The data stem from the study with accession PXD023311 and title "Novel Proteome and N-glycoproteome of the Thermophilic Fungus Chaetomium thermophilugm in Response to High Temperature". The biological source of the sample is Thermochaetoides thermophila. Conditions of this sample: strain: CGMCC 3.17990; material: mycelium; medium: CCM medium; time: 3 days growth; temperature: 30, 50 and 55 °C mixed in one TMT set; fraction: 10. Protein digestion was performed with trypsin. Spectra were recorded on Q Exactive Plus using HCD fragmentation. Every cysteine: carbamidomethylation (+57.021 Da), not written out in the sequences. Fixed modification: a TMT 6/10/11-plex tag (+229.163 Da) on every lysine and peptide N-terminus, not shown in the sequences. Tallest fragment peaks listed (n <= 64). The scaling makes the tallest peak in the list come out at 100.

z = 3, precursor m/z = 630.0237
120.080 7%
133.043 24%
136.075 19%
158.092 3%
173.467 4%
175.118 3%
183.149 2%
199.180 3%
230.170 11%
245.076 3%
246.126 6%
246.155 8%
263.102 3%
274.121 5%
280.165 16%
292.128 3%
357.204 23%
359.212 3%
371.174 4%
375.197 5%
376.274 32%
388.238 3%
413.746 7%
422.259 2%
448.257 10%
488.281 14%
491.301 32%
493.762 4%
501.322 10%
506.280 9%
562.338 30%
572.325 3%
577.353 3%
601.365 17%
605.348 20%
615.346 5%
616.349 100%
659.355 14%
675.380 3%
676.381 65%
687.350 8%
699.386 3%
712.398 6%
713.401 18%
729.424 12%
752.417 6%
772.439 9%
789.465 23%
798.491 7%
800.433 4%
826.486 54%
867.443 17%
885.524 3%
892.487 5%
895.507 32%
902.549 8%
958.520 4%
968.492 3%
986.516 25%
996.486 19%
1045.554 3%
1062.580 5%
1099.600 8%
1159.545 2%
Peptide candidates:
#1 SALDPLCLLNADK [99%]
Calculated mass: 1887.0541 Da
Share of listed intensity explained: 62%
Backbone bonds with an ion: 11 of 12
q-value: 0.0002
Protein: D-lactate dehydrogenase (cytochrome) (CTHT_0073400, G0SHU4)
Protein positions: 584-596
Species: Chaetomium thermophilum
Observed mass: 1887.049 Da
Residues the ladder does not order: S1-A2
Annotation: 616.349 is b4; 676.381 is y4; 826.486 is b6; 376.274 is y1; 491.301 is y2; 562.338 is y3; 986.516 is b7; 133.043 is immonium C(cam); 789.465 is y5; 713.401 is b5; 659.355 is y4-NH3; 230.170 is intact tag; 501.322 is b3; 772.439 is y5-NH3; 246.155 is y2++; 1099.600 is b8; 902.549 is y6; 798.491 is a6; 246.126 is LC-CO internal; 274.121 is LC internal; 1062.580 is y7; 371.174 is PLC internal; 958.520 is a7; 885.524 is y6-NH3; 1045.554 is y7-NH3; 388.238 is b2
Probable co-eluting peptide: EFVFDEYQILEAR, charge 3, m/z 629.99; its peaks: 175.118 is y1; 375.197 is y3; 488.281 is y4; 506.280 is b2; 601.365 is y5; 605.348 is b3; 729.424 is y6; 752.417 is b4; 867.443 is b5; 892.487 is y7; 996.486 is b6; 1159.545 is b7